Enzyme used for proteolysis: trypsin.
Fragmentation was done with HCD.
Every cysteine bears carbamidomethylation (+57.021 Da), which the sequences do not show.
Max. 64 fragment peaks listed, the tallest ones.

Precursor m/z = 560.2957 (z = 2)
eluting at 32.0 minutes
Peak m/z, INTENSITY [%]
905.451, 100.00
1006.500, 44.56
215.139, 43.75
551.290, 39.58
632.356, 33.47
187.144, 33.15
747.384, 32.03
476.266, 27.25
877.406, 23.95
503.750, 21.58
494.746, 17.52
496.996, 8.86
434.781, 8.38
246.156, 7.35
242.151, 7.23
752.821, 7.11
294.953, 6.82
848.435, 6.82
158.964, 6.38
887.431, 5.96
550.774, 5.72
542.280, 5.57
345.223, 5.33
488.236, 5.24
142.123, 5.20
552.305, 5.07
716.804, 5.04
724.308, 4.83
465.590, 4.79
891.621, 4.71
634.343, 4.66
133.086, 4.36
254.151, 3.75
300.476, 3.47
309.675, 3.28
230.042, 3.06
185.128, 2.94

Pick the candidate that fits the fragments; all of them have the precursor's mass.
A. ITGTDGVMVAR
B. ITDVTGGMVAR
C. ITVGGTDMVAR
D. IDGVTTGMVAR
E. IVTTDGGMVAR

A fits best. The counts of b and y ions that match are 11 for A, 7 for B, 7 for C, 6 for D and 5 for E.

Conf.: confident, 99%
Fragment annotation:
  905.451 y9
  1006.500 y10
  215.139 b2
  551.290 precursor-H2O++
  632.356 y6
  187.144 a2
  747.384 y7
  476.266 y4
  503.750 y10++
  494.746 y10-H2O++
  246.156 y2
  848.435 y8
  345.223 y3
  488.236 b5
  254.151 b3-H2O